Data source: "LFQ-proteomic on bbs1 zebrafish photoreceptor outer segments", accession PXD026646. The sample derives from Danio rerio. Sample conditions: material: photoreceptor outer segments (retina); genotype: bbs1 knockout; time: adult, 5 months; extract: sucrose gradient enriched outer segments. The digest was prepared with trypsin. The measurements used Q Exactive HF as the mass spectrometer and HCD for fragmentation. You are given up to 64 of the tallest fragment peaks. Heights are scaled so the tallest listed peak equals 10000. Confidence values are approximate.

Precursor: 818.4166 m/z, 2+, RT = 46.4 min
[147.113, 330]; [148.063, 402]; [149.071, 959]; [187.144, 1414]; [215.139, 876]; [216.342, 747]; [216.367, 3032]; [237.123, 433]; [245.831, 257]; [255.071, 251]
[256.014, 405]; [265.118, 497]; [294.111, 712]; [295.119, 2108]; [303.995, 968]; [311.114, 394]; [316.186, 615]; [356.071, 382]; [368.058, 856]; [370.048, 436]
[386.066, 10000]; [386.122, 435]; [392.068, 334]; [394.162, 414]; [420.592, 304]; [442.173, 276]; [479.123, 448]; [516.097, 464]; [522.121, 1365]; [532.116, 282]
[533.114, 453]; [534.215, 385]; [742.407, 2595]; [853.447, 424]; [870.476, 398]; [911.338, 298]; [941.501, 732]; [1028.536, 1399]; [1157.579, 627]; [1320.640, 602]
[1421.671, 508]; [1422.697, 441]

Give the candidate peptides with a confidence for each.
#1 TITYESAQPNALAEK 99%

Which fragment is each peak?
mz,ion
147.11,y1
742.41,y7
941.50,y9
1028.54,y10
1157.58,y11
1320.64,y12
215.14,b2
316.19,b3
853.45,y8-NH3
187.14,a2
394.16,int(TYE)

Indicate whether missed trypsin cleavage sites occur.
There are none.

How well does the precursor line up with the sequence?
Since the calculated m/z is 818.4149, the error works out to +2.1 ppm.